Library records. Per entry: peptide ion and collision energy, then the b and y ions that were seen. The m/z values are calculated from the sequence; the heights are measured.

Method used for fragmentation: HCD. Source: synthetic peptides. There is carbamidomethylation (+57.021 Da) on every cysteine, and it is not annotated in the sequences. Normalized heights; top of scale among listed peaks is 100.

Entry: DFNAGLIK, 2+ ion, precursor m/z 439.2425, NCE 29
    762.451: 2 [y_7]
    618.288: 1 [b_6]
    615.382: 100 [y_6]
    505.204: 2 [b_5]
    501.340: 33 [y_5]
    448.183: 2 [b_4]
    430.302: 24 [y_4]
    381.729: 2 [y_7++]
    377.146: 6 [b_3]
    373.281: 5 [y_3]
    263.103: 16 [b_2]
    260.197: 23 [y_2]
    251.173: 1 [y_5++]
    147.113: 25 [y_1]

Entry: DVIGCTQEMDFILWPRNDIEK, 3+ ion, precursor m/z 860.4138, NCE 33
    1545.806: 16 [y_12]
    1430.779: 15 [y_11]
    1170.627: 40 [y_9]
    1126.527: 48 [y_18++]
    1057.542: 58 [y_8]
    1018.001: 28 [y_16++]
    967.477: 12 [y_15++]
    903.448: 22 [y_14++]
    871.463: 100 [y_7]
    838.927: 17 [y_13++]
    773.407: 16 [y_12++]
    715.893: 10 [y_11++]
    585.817: 9 [y_9++]
    389.239: 11 [y_3]
    276.155: 21 [y_2]
    215.103: 85 [b_2]
    147.113: 23 [y_1]

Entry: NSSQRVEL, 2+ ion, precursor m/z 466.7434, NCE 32
    818.437: 35 [y_7]
    801.385: 12 [b_7]
    731.405: 100 [y_6]
    672.342: 5 [b_6]
    644.373: 45 [y_5]
    573.274: 14 [b_5]
    516.314: 17 [y_4]
    366.206: 1 [y_6++]
    289.114: 1 [b_3]
    287.141: 1 [b_5++]
    261.145: 2 [y_2]
    202.082: 24 [b_2]
    132.102: 24 [y_1]

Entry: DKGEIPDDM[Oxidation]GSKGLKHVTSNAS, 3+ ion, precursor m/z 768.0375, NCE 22
    1029.992: 74 [y_20++]
    1013.537: 5 [y_10]
    1001.481: 8 [y_19++]
    962.975: 5 [b_18++]
    936.960: 35 [y_18++]
    912.451: 13 [b_17++]
    880.418: 100 [y_17++]
    870.384: 8 [b_8]
    794.388: 9 [b_15++]
    774.378: 18 [y_15++]
    755.357: 8 [b_7]
    716.864: 18 [y_14++]
    715.337: 15 [y_7]
    643.347: 3 [y_13++]
    578.278: 6 [y_6]
    543.277: 44 [b_5]
    479.210: 6 [y_5]
    430.193: 21 [b_4]
    301.151: 3 [b_3]
    244.129: 31 [b_2]
    177.087: 3 [y_2]

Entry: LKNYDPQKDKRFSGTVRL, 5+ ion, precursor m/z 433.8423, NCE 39
    839.439: 12 [b_14++]
    779.441: 33 [y_7]
    766.439: 13 [y_13++]
    717.912: 20 [y_12++]
    653.883: 16 [y_11++]
    632.373: 39 [y_6]
    589.836: 18 [y_10++]
    545.341: 33 [y_5]
    532.322: 87 [y_9++]
    519.293: 25 [b_4]
    511.295: 11 [y_13+++]
    488.319: 7 [y_4]
    387.271: 39 [y_3]
    356.229: 13 [b_3]
    288.203: 18 [y_2]
    242.186: 25 [b_2]
    132.102: 100 [y_1]

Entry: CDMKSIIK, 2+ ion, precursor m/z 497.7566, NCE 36
    719.448: 15 [y_6]
    622.232: 20 [b_5]
    588.408: 19 [y_5]
    460.313: 22 [y_4]
    407.105: 23 [b_3]
    276.065: 51 [b_2]
    260.197: 33 [y_2]
    147.113: 100 [y_1]

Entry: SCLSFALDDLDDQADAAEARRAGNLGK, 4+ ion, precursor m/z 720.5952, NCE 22
    1143.059: 5 [y_22++]
    1107.541: 5 [y_21++]
    1050.999: 16 [y_20++]
    1009.430: 5 [b_9]
    993.485: 10 [y_19++]
    935.972: 7 [y_18++]
    931.447: 8 [y_26+++]
    879.430: 30 [y_17++]
    878.104: 69 [y_25+++]
    840.409: 100 [y_24+++]
    821.916: 13 [y_16++]
    811.398: 45 [y_23+++]
    779.376: 5 [b_7]
    764.403: 10 [y_15++]
    762.375: 72 [y_22+++]
    738.696: 51 [y_21+++]
    701.002: 33 [y_20+++]
    700.374: 10 [y_14++]
    666.292: 10 [b_6]
    664.855: 5 [y_13++]
    662.659: 9 [y_19+++]
    624.317: 4 [y_18+++]
    595.254: 5 [b_5]
    586.622: 5 [y_17+++]
    448.186: 12 [b_4]
    361.154: 33 [b_3]
    248.070: 66 [b_2]
    159.113: 7 [y_3++]
    147.113: 6 [y_1]

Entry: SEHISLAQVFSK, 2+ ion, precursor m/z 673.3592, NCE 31
    1199.605: 2 [b_11]
    1129.636: 5 [y_10]
    1112.573: 4 [b_10]
    992.578: 36 [y_9]
    965.505: 13 [b_9]
    879.493: 80 [y_8]
    866.437: 17 [b_8]
    792.461: 12 [y_7]
    738.378: 11 [b_7]
    679.377: 19 [y_6]
    667.341: 6 [b_6]
    629.843: 2 [y_11++]
    608.340: 7 [y_5]
    600.306: 1 [b_11++]
    565.322: 49 [y_10++]
    554.257: 11 [b_5]
    483.256: 3 [b_9++]
    480.282: 13 [y_4]
    467.225: 22 [b_4]
    433.722: 4 [b_8++]
    381.213: 29 [y_3]
    369.693: 1 [b_7++]
    354.141: 100 [b_3]
    334.174: 1 [b_6++]
    234.145: 24 [y_2]
    217.082: 3 [b_2]
    147.113: 10 [y_1]

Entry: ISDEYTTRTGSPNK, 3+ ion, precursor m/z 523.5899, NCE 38
    1253.612: 8 [y_11]
    1124.569: 34 [y_10]
    961.506: 67 [y_9]
    860.458: 34 [y_8]
    759.411: 12 [y_7]
    728.339: 100 [y_13++]
    711.828: 1 [b_13++]
    684.823: 38 [y_12++]
    627.310: 44 [y_11++]
    603.310: 17 [y_6]
    562.788: 38 [y_10++]
    502.262: 9 [y_5]
    481.257: 21 [y_9++]
    445.241: 11 [y_4]
    445.193: 1 [b_4]
    430.733: 5 [y_8++]
    380.209: 2 [y_7++]
    358.208: 75 [y_3]
    316.150: 5 [b_3]
    261.156: 24 [y_2]
    201.123: 33 [b_2]
    147.113: 43 [y_1]
    131.081: 3 [y_2++]

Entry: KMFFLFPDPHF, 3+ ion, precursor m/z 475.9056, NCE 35
    814.432: 2 [b_6]
    759.346: 3 [y_6]
    667.364: 40 [b_5]
    612.278: 29 [y_5]
    554.280: 20 [b_4]
    515.225: 5 [y_4]
    407.211: 8 [b_3]
    400.198: 100 [y_3]
    380.177: 2 [y_6++]
    306.642: 30 [y_5++]
    303.145: 31 [y_2]
    260.143: 2 [b_2]
    166.086: 5 [y_1]

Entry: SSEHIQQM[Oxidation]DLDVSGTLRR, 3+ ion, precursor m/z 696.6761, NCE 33
    1300.547: 4 [b_11]
    1131.612: 2 [y_10]
    1072.436: 5 [b_9]
    1016.585: 6 [y_9]
    957.479: 6 [y_16++]
    957.455: 6 [b_17++]
    903.501: 4 [y_8]
    892.957: 11 [y_15++]
    824.428: 45 [y_14++]
    810.374: 12 [b_7]
    788.474: 21 [y_7]
    767.886: 44 [y_13++]
    703.856: 13 [y_12++]
    689.405: 14 [y_6]
    682.315: 22 [b_6]
    650.777: 2 [b_11++]
    639.827: 7 [y_11++]
    602.373: 8 [y_5]
    566.309: 11 [y_10++]
    554.257: 40 [b_5]
    545.352: 3 [y_4]
    536.722: 6 [b_9++]
    508.796: 73 [y_9++]
    452.254: 8 [y_8++]
    441.173: 83 [b_4]
    405.691: 2 [b_7++]
    394.741: 100 [y_7++]
    345.206: 10 [y_6++]
    301.690: 3 [y_5++]
    222.656: 2 [y_3++]
    175.119: 33 [y_1]
    175.071: 7 [b_2]

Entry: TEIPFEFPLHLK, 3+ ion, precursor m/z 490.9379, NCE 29
    1127.625: 5 [y_9]
    1030.572: 23 [y_8]
    883.504: 28 [y_7]
    864.414: 1 [b_7]
    754.461: 30 [y_6]
    717.345: 12 [b_6]
    620.858: 22 [y_10++]
    607.393: 76 [y_5]
    606.308: 1 [b_10++]
    588.303: 6 [b_5]
    564.316: 100 [y_9++]
    515.790: 5 [y_8++]
    510.340: 8 [y_4]
    441.234: 7 [b_4]
    397.256: 15 [y_3]
    377.734: 10 [y_6++]
    344.182: 11 [b_3]
    304.200: 22 [y_5++]
    260.197: 8 [y_2]
    231.098: 93 [b_2]
    147.113: 4 [y_1]

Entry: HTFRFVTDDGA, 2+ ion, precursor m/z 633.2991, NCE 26
    1128.532: 84 [y_10]
    1027.484: 77 [y_9]
    1004.495: 15 [b_8]
    788.420: 38 [b_6]
    588.775: 72 [b_10++]
    560.265: 100 [b_9++]
    502.751: 42 [b_8++]
    478.178: 14 [y_5]
    394.714: 13 [b_6++]
    239.114: 55 [b_2]
    147.076: 9 [y_2]

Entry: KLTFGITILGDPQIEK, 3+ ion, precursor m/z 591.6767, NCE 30
    1012.567: 6 [y_9]
    899.483: 43 [y_8]
    874.540: 57 [b_8]
    786.399: 100 [y_7]
    761.456: 49 [b_7]
    729.378: 14 [y_6]
    715.898: 6 [y_13++]
    660.408: 18 [b_6]
    614.351: 83 [y_5]
    547.324: 6 [b_5]
    490.302: 1 [b_4]
    450.245: 8 [y_8++]
    389.239: 9 [y_3]
    381.231: 7 [b_7++]
    343.234: 1 [b_3]
    307.679: 7 [y_5++]
    276.155: 4 [y_2]
    242.186: 1 [b_2]
    147.113: 5 [y_1]